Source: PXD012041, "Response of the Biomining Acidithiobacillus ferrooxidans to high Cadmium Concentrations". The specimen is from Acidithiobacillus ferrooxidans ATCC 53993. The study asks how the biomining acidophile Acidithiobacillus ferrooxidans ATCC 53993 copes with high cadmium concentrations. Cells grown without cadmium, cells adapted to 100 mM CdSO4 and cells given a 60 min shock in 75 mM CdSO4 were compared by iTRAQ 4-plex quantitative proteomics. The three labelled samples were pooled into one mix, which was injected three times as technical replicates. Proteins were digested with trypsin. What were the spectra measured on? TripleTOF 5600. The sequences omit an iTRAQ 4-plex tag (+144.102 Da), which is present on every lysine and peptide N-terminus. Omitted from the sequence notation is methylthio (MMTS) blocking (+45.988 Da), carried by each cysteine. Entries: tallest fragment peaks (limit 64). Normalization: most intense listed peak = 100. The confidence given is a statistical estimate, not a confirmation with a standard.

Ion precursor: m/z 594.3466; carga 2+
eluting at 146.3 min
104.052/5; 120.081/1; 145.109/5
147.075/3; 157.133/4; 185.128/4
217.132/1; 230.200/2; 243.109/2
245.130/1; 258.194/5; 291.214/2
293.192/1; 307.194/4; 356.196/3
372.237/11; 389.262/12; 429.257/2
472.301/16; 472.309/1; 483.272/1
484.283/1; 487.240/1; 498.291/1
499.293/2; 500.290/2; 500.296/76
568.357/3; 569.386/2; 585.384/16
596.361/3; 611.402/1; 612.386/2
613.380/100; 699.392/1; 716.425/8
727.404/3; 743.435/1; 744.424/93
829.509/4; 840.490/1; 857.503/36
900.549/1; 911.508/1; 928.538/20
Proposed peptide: INQLMLALAG, 0.99
Modifications: only the fixed ones; Chemical formula: C50[13C]3H94N13[15N]O14S; Theoretical neutral mass: 1186.6866 Da; Precursor mass error: -6.7 ppm; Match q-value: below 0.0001; From protein: Chaperone protein HtpG (htpG, B5EQZ5); Protein positions: 620-629; Taxon: Acidithiobacillus ferrooxidans; Precursor neutral mass: 1186.679 Da; Order taken from the database: A9-G10
Assigned peaks: 613.380 b4; 744.424 b5; 500.296 b3; 857.503 b6; 928.538 b7; 585.384 a4; 472.301 a3; 372.237 b2; 716.425 a5; 258.194 b1; 145.109 tag ion; 104.052 immonium M; 829.509 a6; 157.133 int(LA-CO); 185.128 int(LA); 147.075 y2; 356.196 int(NQL); 230.200 a1; 243.109 int(NQ); 911.508 b7-NH3; 900.549 a7; 483.272 b3-NH3; 245.130 int(LM)